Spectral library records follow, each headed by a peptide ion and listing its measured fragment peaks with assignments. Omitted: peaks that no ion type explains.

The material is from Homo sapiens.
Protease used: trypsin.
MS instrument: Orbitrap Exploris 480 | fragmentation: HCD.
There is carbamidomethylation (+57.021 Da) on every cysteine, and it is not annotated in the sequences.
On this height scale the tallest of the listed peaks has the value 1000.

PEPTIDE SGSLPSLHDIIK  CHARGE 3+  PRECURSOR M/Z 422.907
* 145.061, 495 [b2+]
* 147.113, 888 [y1+]
* 232.093, 270 [b3+]
* 260.197, 427 [y2+]
* 461.772, 1000 [y8++]
* 625.371, 206 [y5+]
* 825.482, 298 [y7+]
* 922.540, 511 [y8+]
Confidence: 99%

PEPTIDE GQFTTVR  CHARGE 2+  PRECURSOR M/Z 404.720
* 101.071, 277 [immonium Q]
* 120.081, 619 [immonium F]
* 169.061, 299 [b2-NH3+]
* 175.119, 1000 [y1+]
* 186.087, 513 [b2+]
* 476.285, 428 [y4+]
* 623.352, 991 [y5+]
Confidence: 85%